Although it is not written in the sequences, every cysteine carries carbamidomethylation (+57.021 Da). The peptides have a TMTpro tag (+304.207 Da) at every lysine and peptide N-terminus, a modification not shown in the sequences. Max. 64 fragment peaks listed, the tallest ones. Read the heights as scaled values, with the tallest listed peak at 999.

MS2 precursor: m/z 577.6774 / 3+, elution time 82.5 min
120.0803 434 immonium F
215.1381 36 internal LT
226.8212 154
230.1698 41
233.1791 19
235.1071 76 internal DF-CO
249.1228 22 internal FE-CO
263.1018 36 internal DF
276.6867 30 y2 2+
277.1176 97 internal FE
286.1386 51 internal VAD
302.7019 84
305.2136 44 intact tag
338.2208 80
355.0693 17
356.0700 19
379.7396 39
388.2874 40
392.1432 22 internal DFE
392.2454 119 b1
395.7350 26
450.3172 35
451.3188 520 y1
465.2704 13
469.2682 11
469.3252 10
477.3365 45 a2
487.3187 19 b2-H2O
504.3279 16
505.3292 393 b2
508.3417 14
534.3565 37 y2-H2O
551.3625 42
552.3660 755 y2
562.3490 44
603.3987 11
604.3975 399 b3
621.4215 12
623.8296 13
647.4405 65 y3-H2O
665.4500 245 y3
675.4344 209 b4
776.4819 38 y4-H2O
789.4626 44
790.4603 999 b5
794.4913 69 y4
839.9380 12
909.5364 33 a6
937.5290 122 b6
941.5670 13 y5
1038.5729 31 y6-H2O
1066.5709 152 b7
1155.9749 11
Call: SIVADFELTK
Reliability: 99%
Elemental formula: C67[13C]14H133N13[15N]4O23 | Monoisotopic mass: 1730.0111 Da | Mass error: -0.4 ppm | Bonds covered: 9 of 9 | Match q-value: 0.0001 | From protein: HD-GYP domain-containing protein (Bd1822, Q6MM25) | Organism: Bdellovibrio bacteriovorus | Neutral mass: 1730.010 Da

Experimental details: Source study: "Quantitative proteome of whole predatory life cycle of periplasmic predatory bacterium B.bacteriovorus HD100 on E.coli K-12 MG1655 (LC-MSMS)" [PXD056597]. Sample species: Bdellovibrio bacteriovorus HD100. The sample: strain: HD100 and K-12 MG1655; material: cell pellet; genotype: wild type; medium: Ca/HEPES buffer. The protease used was trypsin. Acquired on Orbitrap Fusion Lumos.